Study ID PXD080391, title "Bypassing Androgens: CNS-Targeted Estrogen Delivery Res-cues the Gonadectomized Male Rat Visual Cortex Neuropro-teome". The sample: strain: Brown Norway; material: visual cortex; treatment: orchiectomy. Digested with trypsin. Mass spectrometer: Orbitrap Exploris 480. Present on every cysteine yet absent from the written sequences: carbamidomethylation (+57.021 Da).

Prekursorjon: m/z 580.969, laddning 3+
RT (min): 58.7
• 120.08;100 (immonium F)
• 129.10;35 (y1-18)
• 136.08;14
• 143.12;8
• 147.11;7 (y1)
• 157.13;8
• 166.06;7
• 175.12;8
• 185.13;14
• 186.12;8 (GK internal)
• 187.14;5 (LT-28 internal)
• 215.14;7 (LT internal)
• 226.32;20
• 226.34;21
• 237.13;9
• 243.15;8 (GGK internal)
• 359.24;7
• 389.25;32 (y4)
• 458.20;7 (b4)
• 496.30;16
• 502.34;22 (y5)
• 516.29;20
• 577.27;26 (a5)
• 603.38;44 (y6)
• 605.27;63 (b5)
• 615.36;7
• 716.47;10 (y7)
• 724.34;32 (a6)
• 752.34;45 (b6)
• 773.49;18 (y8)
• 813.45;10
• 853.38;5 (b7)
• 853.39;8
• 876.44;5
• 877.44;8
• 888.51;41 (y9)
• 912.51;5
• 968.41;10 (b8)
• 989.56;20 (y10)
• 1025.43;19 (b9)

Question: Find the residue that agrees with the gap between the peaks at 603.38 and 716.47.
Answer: Gap of 113.09 observed, consistent with residue mass 113.08 for leucine or isoleucine (L/I).

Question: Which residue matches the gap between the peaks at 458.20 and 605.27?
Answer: The two peaks differ by 147.07; this matches phenylalanine (F), residue mass 147.07.

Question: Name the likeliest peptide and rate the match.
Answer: DREGFFTN[Deamidated]GLTLGGKK
Probability: 99%

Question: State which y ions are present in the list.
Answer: y1, y4, y5, y6, y7, y8, y9 and y10.

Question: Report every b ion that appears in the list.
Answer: b4, b5, b6, b7, b8 and b9.

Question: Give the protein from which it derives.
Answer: Profilin-2 (Pfn2, Q9EPC6), residues 55 to 70.